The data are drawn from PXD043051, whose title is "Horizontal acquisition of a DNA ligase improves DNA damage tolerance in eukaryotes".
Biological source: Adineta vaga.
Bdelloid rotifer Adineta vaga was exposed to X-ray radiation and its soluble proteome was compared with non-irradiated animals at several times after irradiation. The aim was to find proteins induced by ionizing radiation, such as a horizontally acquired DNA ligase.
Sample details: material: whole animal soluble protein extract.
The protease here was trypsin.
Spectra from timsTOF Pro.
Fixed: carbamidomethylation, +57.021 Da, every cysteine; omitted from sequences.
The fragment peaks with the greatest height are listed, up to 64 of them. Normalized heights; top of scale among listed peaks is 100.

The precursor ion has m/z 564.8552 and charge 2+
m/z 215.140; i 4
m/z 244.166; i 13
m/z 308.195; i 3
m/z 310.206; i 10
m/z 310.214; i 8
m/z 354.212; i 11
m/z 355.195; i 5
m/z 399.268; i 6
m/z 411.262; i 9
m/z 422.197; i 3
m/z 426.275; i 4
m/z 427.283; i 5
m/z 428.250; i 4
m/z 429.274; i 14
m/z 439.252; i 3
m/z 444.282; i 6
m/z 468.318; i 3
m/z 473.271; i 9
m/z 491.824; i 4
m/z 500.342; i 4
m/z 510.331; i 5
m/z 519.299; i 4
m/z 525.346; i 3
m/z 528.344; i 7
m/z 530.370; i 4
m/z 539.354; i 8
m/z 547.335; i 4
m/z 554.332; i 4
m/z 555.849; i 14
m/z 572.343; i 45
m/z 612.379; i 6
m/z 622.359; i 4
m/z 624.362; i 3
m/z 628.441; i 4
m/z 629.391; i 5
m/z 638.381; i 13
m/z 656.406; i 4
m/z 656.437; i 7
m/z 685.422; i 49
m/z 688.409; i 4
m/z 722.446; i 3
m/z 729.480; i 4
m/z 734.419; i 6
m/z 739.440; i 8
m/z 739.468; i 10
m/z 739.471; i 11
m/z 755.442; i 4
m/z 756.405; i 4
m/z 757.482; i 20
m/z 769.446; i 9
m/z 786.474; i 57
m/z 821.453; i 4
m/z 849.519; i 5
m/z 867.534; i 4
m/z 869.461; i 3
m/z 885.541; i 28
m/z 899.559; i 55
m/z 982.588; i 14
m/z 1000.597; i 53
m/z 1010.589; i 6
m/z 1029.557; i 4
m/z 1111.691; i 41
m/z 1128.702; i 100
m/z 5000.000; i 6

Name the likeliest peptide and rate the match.
KTLTLVTQPK - 99%

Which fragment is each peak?
244.166 (y2 +PK), 473.271 (y4 +TQ), 572.343 (y5 +V), 685.422 (y6 +L), 786.474 (y7 +T), 899.559 (y8 +L), 1000.597 (y9 +T), 444.282 (b4), 656.437 (b6 +LV), 757.482 (b7 +T), 885.541 (b8 +Q), 982.588 (b9 +P), 354.212 (y3-H2O), 355.195 (y3-NH3), 554.332 (y5-H2O), 769.446 (y7-NH3), 426.275 (b4-H2O), 539.354 (b5-H2O), 739.471 (b7-H2O), 867.534 (b8-H2O), 628.441 (a6), 555.849 (precursor-H2O^2), 1128.702 (precursor), 215.140 (int. TL), 429.274 (int. TLTL)

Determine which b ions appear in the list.
b4, b6, b7, b8 and b9.

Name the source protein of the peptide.
Uncharacterized protein (EDS130_LOCUS21185, A0A814QRT5, Adineta ricciae), residues 2321 to 2330; number of other genes with the same peptide: 2.

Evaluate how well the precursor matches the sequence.
Calculation gives m/z 564.8530, hence an error of +3.9 ppm.

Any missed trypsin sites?
The number of missed sites is 1: after K1.